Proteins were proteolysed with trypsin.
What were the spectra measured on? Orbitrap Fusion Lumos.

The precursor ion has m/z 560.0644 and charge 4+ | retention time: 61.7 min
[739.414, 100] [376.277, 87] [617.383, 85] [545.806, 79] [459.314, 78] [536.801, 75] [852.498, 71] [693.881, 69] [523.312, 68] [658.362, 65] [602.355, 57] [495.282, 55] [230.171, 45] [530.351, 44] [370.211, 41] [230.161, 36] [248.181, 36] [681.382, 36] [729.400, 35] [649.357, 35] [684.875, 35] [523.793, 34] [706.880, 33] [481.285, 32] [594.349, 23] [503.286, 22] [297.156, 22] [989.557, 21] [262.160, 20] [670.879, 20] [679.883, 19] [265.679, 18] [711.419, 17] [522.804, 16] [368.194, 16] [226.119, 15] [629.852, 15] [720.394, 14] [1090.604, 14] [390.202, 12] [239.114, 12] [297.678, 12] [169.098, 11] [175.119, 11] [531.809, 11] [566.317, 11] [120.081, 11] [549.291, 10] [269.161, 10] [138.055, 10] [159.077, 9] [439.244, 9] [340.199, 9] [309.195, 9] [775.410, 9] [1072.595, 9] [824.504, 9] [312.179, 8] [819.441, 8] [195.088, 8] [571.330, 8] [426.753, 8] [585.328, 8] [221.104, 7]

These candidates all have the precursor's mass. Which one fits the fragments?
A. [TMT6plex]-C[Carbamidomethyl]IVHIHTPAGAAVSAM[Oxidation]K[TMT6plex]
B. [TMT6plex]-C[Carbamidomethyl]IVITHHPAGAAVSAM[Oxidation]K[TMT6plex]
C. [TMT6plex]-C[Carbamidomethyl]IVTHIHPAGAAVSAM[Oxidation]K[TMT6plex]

Best fit: A

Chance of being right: 0.99
What each peak is:
| m/z | ion |
|---|---|
| 159.077 | int(SA) |
| 169.098 | int(PA) |
| 221.104 | int(HT-H2O) |
| 226.119 | int(PAG) |
| 230.161 | y2-CH4SO^2 |
| 230.171 | tag ion |
| 239.114 | int(HT) |
| 262.160 | y2^2 |
| 265.679 | y3-CH4SO^2 |
| 297.156 | int(PAGA) |
| 297.678 | y3^2 |
| 368.194 | int(PAGAA) |
| 370.211 | b4^2 |
| 376.277 | y1 |
| 390.202 | b1 |
| 426.753 | b5^2 |
| 439.244 | b10^3 |
| 459.314 | y2-CH4SO |
| 495.282 | b6^2 |
| 503.286 | b2 |
| 523.312 | y2 |
| 530.351 | y3-CH4SO |
| 536.801 | b7-H2O^2 |
| 545.806 | b7^2 |
| 585.328 | b8-H2O^2 |
| 594.349 | y3 |
| 602.355 | b3 |
| 617.383 | y4-CH4SO |
| 629.852 | b9^2 |
| 649.357 | b10-H2O^2 |
| 658.362 | b10^2 |
| 681.382 | y4 |
| 684.875 | b11-H2O^2 |
| 693.881 | b11^2 |
| 711.419 | a4 |
| 720.394 | b12-H2O^2 |
| 729.400 | b12^2 |
| 739.414 | b4 |
| 824.504 | a5 |
| 852.498 | b5 |
| 989.557 | b6 |
| 1072.595 | b7-H2O |
| 1090.604 | b7 |